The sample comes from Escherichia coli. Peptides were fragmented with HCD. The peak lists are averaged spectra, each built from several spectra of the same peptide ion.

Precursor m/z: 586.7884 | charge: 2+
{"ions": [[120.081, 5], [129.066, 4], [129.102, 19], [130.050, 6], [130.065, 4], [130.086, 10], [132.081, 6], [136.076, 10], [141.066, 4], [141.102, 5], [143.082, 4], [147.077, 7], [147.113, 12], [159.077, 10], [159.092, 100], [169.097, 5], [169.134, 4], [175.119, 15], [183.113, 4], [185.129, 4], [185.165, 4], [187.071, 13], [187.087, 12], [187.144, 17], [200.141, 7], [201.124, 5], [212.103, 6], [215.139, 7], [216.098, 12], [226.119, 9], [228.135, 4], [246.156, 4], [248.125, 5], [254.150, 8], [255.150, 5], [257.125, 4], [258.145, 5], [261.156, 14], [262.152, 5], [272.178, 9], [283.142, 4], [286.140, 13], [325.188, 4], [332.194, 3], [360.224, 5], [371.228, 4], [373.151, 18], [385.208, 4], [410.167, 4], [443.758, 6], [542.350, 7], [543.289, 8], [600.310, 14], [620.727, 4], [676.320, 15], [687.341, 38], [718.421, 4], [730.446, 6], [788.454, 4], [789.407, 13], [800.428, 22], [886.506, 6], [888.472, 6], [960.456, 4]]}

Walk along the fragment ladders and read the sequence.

Precursor record: m/z 586.7884 | charge 2+ | neutral mass 1171.562 Da.

y series, C-terminal end first, starting from the mass of water plus a proton (19.018):
y1 147.113: +128.095 = K
y2 261.156: +114.043 = N
y3 332.194: +71.038 = A
y5 543.289: +211.095 = a gap, perhaps N + P
y6 600.310: +57.021 = G
y7 687.341: +87.031 = S
y8 800.428: +113.087 = L/I
Gap between the last y ion and the whole peptide (MH+): 372.14 = maybe W + W

b ions: N-terminus first, starting mass one proton (1.007):
b(n) 187.071: +186.064 = a gap, perhaps W, or A + D, or E + G
b(n) 373.151: +186.080 = W

Reading, N- to C-terminus: [186.064]WLSG[211.095]ANK (unresolved stretches are given as masses). L = Leu or Ile.

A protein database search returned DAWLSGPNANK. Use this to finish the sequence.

DA accounts for the 186.064 gap (calc. 186.064).
PN accounts for the 211.095 gap (calc. 211.096).
The whole peptide comes to 1171.562 Da, against 1171.562 measured.

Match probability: 99%
Fragment ions: y1-H2O+ (129.102) | y1-NH3+ (130.086) | y1+ (147.113) | a2+ (159.077) | Imm-W (159.092) | int LS-H2O (183.113) | b2+ (187.071) | int LS (201.124) | int PN (212.103) | int LSG (258.145) | y2+ (261.156) | int PNA (283.142) | y3+ (332.194) | b3+ (373.151) | y5+ (543.289) | y6+ (600.310) | y7+ (687.341) | y8+ (800.428)